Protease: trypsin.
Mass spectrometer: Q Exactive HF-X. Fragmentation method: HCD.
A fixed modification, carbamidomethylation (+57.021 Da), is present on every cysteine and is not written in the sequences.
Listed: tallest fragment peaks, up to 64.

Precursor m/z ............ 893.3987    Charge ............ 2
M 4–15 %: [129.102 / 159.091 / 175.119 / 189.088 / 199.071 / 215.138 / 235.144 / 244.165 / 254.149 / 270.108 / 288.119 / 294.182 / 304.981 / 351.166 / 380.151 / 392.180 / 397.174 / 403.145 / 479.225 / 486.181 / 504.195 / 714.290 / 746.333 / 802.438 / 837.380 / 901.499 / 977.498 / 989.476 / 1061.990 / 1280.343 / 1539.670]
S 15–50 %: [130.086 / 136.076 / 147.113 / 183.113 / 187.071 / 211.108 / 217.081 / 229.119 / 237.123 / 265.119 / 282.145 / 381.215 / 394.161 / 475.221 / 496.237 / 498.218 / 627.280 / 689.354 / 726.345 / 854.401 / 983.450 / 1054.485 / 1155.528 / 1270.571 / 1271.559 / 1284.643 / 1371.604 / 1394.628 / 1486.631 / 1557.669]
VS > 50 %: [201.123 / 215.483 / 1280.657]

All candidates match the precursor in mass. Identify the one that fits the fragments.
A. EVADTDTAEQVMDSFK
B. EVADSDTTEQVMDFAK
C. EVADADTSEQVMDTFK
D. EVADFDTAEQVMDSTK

Choice A, EVADTDTAEQVMDSFK.

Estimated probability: 99%
Annotated peaks: y1-H2O = 129.102, y1-NH3 = 130.086, y1 = 147.113, AD internal = 187.071, DT-CO internal = 189.088, DT-H2O internal = 199.071, a2 = 201.123, b2-H2O = 211.108, DT internal = 217.081, b2 = 229.119, ADT-H2O internal = 270.108, b3-H2O = 282.145, ADT internal = 288.119, y2 = 294.182, y3 = 381.215, b4-H2O = 397.174, ADTD internal = 403.145, y4 = 496.237, b5-H2O = 498.218, y5 = 627.280, b7-H2O = 714.290, y6 = 726.345, y7-NH3 = 837.380, y7 = 854.401, y8 = 983.450, y9 = 1054.485, y10 = 1155.528, y11 = 1270.571, y12 = 1371.604, y13 = 1486.631, y14-H2O = 1539.670, y14 = 1557.669